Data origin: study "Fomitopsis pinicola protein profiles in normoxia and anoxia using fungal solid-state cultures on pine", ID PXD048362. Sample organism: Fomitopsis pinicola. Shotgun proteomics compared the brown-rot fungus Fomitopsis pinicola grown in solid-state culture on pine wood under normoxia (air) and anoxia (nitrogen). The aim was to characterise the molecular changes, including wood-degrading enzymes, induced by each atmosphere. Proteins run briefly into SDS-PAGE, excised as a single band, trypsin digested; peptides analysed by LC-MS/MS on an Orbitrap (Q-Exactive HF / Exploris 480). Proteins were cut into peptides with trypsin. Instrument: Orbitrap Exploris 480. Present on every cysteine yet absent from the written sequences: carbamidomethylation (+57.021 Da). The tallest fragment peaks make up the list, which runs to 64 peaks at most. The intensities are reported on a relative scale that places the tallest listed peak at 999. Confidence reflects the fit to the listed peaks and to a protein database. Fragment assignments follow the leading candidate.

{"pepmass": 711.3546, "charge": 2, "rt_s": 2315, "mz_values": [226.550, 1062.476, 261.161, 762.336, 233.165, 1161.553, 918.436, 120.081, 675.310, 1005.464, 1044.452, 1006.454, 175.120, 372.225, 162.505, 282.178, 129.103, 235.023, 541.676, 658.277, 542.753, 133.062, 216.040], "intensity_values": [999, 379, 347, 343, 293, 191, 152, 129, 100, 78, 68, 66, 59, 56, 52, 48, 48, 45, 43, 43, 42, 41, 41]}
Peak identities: 120.081 is imm. F | 175.120 is y1 | 233.165 is a2 | 261.161 is b2 | 658.277 is y7-NH3 | 675.310 is y7 | 762.336 is y8 | 918.436 is y10 | 1005.464 is y11 | 1062.476 is y12 | 1161.553 is y13
Sequences that fit:
#1 LFVGSGVSGGEEGAR, 0.99
PTMs: none; Elemental formula: C60H96N18O22; Error: -0.0 ppm; Share of listed intensity explained: 58%; Bond coverage: 7 of 14; Order not shown by the fragments: L1-F2, G6-V7, G9-A14